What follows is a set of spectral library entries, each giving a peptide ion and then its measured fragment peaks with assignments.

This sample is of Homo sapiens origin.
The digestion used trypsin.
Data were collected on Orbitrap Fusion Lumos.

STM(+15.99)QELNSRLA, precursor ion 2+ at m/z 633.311
110.072;0.10 / 120.048;0.12 / 129.102;0.15 / 143.081;0.07 / 161.092;0.09 "a2" / 165.070;0.12 /
175.118;0.07 / 189.087;0.15 "b2" / 276.102;0.27 "int. M(+15.99)Q" / 318.112;0.09 "b3-H2O" / 336.123;0.09 "b3" / 353.150;0.10 /
359.240;0.10 "y3" / 405.144;0.15 "int. M(+15.99)QE" / 438.207;0.09 / 446.272;0.32 "y4" / 464.186;0.09 "b4" / 507.273;0.14 "y9-CH4SO^2+" /
521.755;0.23 / 530.760;0.12 "y9-NH3^2+" / 539.273;0.22 "y9^2+" / 560.317;0.61 "y5" / 567.783;0.20 / 576.787;0.10 /
583.794;0.08 / 592.308;0.10 / 593.220;0.15 "b5" / 601.313;0.09 "prec-CH4SO^2+" / 615.302;0.08 / 624.310;0.12 "prec-H2O^2+" /
624.814;0.15 "prec-H2O^2+ 13C" / 673.401;0.85 "y6" / 695.337;0.08 / 794.406;0.11 / 802.442;0.80 "y7" / 912.486;0.07 "y8-H2O" /
913.477;0.26 "y8-NH3" / 930.502;1.00 "y8" / 1013.545;0.12 "y9-CH4SO" / 1077.544;0.19 "y9"
Conf.: 99%

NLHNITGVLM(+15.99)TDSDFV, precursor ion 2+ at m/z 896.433
120.081;0.55 "F immonium" / 129.102;0.13 / 136.075;0.15 / 155.070;0.15 / 155.081;0.18 / 175.118;0.13 /
200.139;0.11 "a2" / 235.107;0.14 "int. DF-CO" / 261.125;0.14 "int. LM(+15.99)" / 263.102;0.11 "int. DF" / 265.155;0.37 "y2" / 347.182;0.12 "b3-H2O" /
365.193;0.26 "b3" / 403.014;0.27 / 419.144;0.17 "int. TDSD" / 479.239;0.32 "b4" / 548.168;0.11 / 564.315;0.20 /
566.080;0.11 / 566.182;0.11 / 592.320;0.48 "b5" / 622.325;0.13 / 675.356;0.13 "b6-H2O" / 679.261;0.13 /
693.366;0.27 "b6" / 732.376;0.13 "b7-H2O" / 750.383;0.29 "b7" / 821.466;0.18 "a8" / 824.899;0.17 / 832.429;0.24 "b8-NH3" /
833.422;0.20 / 849.458;1.00 "b8" / 878.541;0.24 / 910.480;0.11 / 945.513;0.11 "b9-NH3" / 962.546;0.58 "b9" /
1026.531;0.14 / 1027.533;0.14 / 1109.579;0.34 "b10" / 1527.720;0.21 "b14"
Conf.: 99%

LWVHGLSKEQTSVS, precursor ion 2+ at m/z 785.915
110.072;0.42 "H immonium" / 129.103;0.16 / 141.103;0.25 / 187.107;0.15 "y2-H2O" / 237.134;0.16 "int. VH" / 272.177;0.35 "a2" /
300.172;1.00 "b2" / 301.130;0.34 / 399.239;0.15 "b3" / 508.303;0.14 "a4" / 520.279;0.15 / 525.272;0.13 /
536.298;0.24 "b4" / 586.799;0.40 "y11^2+" / 593.321;0.15 "b5" / 636.334;0.12 "y12^2+" / 665.848;0.12 / 666.345;0.12 /
674.860;0.18 "b12-H2O^2+" / 683.859;0.20 "b12^2+" / 704.325;0.13 / 706.404;0.24 "b6" / 710.887;0.12 / 719.401;0.17 /
724.393;0.21 "b13-H2O^2+" / 733.391;0.12 "b13^2+" / 753.706;0.12 / 793.446;0.21 / 821.876;0.21 / 865.429;0.16 "y8" /
930.495;0.12 / 1032.560;0.12 "b9-H2O" / 1035.532;0.44 "y10" / 1050.562;0.13 / 1067.548;0.14 / 1171.509;0.24 /
1172.590;0.46 "y11" / 1178.646;0.19 / 1270.576;0.21 / 1271.628;0.19
Conf.: 99%

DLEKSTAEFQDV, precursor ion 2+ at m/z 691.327
101.071;0.24 "Q immonium" / 102.055;0.16 "E immonium" / 110.072;0.15 / 118.087;0.20 "y1" / 120.081;0.95 "F immonium" / 129.103;0.53 /
136.076;0.45 / 143.118;0.17 / 171.113;0.19 / 178.054;0.30 / 187.108;0.20 / 201.124;0.70 "a2" /
228.135;0.15 / 229.119;0.25 "b2" / 229.156;0.45 / 233.113;0.45 "y2" / 240.134;0.14 / 244.093;0.28 /
276.134;0.39 / 278.115;0.20 / 343.163;0.27 "y3-H2O" / 379.160;0.15 / 391.162;0.27 "int. FQD" / 415.067;1.00 /
517.261;0.18 / 560.125;0.15 / 575.733;0.23 / 633.245;0.35 / 640.829;0.22 / 641.332;0.22 /
642.252;0.44 / 674.164;0.19 / 743.408;0.13 / 745.375;0.16 "b7" / 856.405;0.18 "b8-H2O" / 874.417;0.50 "b8" /
921.449;0.30 / 984.425;0.13 / 1021.491;0.16 "b9" / 1098.448;0.22
Conf.: 99%